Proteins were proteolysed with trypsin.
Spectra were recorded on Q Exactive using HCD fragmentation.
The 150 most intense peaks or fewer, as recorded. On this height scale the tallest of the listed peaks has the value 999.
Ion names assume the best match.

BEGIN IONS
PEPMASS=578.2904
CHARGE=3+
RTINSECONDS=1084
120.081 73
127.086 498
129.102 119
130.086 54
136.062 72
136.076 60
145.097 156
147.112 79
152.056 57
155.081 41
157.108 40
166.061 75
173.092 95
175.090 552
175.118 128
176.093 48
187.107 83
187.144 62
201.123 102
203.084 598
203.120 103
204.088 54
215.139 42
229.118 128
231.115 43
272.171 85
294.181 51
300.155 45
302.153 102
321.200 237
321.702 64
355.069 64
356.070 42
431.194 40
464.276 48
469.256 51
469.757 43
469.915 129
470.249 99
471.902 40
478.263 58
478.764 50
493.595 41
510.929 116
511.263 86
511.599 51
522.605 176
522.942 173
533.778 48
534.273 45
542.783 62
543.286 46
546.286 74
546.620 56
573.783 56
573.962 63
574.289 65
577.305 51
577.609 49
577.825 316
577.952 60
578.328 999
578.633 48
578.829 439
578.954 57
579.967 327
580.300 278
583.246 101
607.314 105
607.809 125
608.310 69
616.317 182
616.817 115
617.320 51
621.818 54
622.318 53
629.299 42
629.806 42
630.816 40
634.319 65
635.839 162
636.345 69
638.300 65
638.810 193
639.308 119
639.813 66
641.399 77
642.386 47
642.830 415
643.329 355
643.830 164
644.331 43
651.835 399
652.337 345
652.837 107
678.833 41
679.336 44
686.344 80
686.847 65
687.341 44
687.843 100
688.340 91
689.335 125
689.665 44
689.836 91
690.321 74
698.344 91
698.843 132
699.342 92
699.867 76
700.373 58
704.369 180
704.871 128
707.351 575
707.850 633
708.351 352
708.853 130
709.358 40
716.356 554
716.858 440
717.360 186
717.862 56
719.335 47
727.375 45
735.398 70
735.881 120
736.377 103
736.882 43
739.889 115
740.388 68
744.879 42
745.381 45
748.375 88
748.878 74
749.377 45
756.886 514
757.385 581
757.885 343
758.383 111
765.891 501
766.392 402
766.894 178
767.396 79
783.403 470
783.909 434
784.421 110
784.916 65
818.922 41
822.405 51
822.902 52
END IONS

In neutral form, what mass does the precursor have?
Subtract 1.00728 from the m/z and multiply the result by 3: 1731.849 Da.

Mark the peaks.
Imm-F (120.081); y1-H2O (157.108); a2 (175.090); y1 (175.118); a2 isotope (176.093); internal VE-CO (201.123); b2 (203.084); internal MV-CO (203.120); b2 isotope (204.088); internal VE (229.118); internal MV (231.115); y2 (272.171); internal VEA (300.155); b3 (302.153); y5 2+ (321.200); y5 2+ isotope (321.702); b4 (431.194); y8-H2O 2+ (469.256); y8-H2O 2+ isotope (469.757); y8 2+ (478.263); y8 2+ isotope (478.764); y13 3+ (510.929); y13 3+ isotope (511.263); y13 3+ 2nd isotope (511.599); y9-H2O 2+ (533.778); y9-NH3 2+ (534.273); y9 2+ (542.783); y9 2+ isotope (543.286); y10-H2O 2+ (607.314); y10-NH3 2+ (607.809); y10-NH3 2+ isotope (608.310); y10 2+ (616.317); y10 2+ isotope (616.817); y10 2+ 2nd isotope (617.320); y5 (641.399); y11-H2O 2+ (642.830); y11-H2O 2+ isotope (643.329); y11-H2O 2+ 2nd isotope (643.830); y11-H2O 2+ 3rd isotope (644.331); y11 2+ (651.835); y11 2+ isotope (652.337); y11 2+ 2nd isotope (652.837); y12-H2O 2+ (707.351); y12-H2O 2+ isotope (707.850); y12-H2O 2+ 2nd isotope (708.351); y12-H2O 2+ 3rd isotope (708.853); y12 2+ (716.356); y12 2+ isotope (716.858); y12 2+ 2nd isotope (717.360); y12 2+ 3rd isotope (717.862); y13-H2O 2+ (756.886); y13-H2O 2+ isotope (757.385); y13-H2O 2+ 2nd isotope (757.885); y13-H2O 2+ 3rd isotope (758.383); y13 2+ (765.891); y13 2+ isotope (766.392); y13 2+ 2nd isotope (766.894); y13 2+ 3rd isotope (767.396); y14-H2O 2+ (822.405); y14-H2O 2+ isotope (822.902)

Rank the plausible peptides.
1. AMVEAFEQADGRRPR, almost certain